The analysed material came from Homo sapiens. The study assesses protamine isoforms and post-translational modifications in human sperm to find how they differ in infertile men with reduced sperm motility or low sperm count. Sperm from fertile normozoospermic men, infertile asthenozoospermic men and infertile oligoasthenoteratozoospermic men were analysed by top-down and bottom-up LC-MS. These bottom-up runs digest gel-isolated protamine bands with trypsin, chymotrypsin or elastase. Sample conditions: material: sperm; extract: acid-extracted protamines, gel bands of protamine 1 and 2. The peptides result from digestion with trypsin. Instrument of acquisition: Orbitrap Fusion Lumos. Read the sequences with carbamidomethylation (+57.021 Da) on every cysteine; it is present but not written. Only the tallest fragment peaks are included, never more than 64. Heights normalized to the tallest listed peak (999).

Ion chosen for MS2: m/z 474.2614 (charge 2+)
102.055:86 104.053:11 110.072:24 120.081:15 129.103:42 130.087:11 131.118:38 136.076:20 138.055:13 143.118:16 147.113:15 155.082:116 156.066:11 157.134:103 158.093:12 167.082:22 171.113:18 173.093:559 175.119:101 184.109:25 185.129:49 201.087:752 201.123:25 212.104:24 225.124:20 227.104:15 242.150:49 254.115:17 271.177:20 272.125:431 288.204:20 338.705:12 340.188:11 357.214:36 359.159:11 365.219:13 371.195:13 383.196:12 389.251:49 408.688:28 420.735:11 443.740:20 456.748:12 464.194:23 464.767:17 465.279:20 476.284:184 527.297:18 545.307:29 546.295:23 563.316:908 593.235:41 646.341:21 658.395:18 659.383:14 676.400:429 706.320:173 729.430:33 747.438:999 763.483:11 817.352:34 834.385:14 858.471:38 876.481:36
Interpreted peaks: 175.119 (y1 +R), 288.204 (y2 +L), 389.251 (y3 +T), 476.284 (y4 +S), 563.316 (y5 +S), 676.400 (y6 +L), 338.705 (y6++), 747.438 (y7 +A), 876.481 (y8 +E), 201.087 (b2 +AE), 272.125 (b3 +A), 158.093 (y1-NH3), 271.177 (y2-NH3), 545.307 (y5-H2O), 546.295 (y5-NH3), 658.395 (y6-H2O), 729.430 (y7-H2O), 365.219 (y7-H2O++), 858.471 (y8-H2O), 254.115 (b3-H2O), 173.093 (a2), 157.134 (AL-CO internal), 185.129 (AL internal), 201.123 (LS internal), 102.055 (imm E)
Potential peptides:
#1 AEALSSTLR - 0.99
Monoisotopic mass: 946.5084 Da; Error: -0.1 ppm; Explained intensity: 83%; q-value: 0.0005; Source protein: Testis-specific serine kinase substrate (TSKS, Q9UJT2); Protein's organism: Homo sapiens; Residues the ladder does not order: none